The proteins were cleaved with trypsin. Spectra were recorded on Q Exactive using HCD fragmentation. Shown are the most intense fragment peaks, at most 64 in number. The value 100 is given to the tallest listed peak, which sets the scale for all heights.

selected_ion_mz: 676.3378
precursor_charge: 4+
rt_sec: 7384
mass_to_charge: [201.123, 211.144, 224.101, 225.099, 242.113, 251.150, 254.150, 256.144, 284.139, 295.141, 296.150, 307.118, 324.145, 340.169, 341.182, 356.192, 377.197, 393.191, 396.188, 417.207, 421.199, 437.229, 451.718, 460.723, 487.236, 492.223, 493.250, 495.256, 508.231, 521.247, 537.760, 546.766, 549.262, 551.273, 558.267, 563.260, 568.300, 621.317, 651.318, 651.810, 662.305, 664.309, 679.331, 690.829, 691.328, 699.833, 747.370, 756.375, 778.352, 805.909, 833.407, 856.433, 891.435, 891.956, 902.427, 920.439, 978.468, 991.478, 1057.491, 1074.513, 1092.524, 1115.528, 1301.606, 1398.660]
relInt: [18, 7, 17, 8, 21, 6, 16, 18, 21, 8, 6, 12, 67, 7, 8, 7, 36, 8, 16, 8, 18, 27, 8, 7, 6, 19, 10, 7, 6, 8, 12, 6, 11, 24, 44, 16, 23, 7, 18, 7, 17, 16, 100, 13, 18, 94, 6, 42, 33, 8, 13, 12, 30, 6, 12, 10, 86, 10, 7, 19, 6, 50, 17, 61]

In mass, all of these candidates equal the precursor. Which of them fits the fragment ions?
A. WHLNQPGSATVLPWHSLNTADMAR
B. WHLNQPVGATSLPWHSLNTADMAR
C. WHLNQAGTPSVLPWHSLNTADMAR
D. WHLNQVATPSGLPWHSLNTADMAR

A, WHLNQPGSATVLPWHSLNTADMAR. Matched b and y fragment ions: 28 for A, 19 for B, 22 for C and 19 for D.

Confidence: 0.99
Matched peaks: 201.12 = TV internal, 211.14 = LP internal, 224.10 = PGS-H2O internal, 225.10 = HS internal, 242.11 = PGS internal, 251.15 = HL internal, 256.14 = PW-CO internal, 284.14 = PW internal, 296.15 = a2, 324.15 = b2, 340.17 = b5^2, 356.19 = LNQ internal, 377.20 = y3, 417.21 = b7^2, 421.20 = PWH internal, 437.23 = b3, 451.72 = b8-H2O^2, 460.72 = b8^2, 487.24 = b9-H2O^2, 492.22 = y4, 493.25 = HLNQ internal, 508.23 = PWHS internal, 537.76 = b10-H2O^2, 546.77 = b10^2, 549.26 = y10-H2O^2, 551.27 = b4, 558.27 = y10^2, 563.26 = y5, 621.32 = PWHSL internal, 662.31 = b5-NH3, 664.31 = y6, 679.33 = b5, 690.83 = y12-H2O^2, 691.33 = y12-H2O^2 M+1, 699.83 = y12^2, 747.37 = y13-H2O^2, 756.38 = y13^2, 778.35 = y7, 805.91 = y14^2, 833.41 = b7, 856.43 = y15^2, 891.44 = y8, 891.96 = y16^2, 902.43 = b8-H2O, 920.44 = b8, 978.47 = y9, 991.48 = b9, 1074.51 = b10-H2O, 1092.52 = b10, 1115.53 = y10, 1301.61 = y11, 1398.66 = y12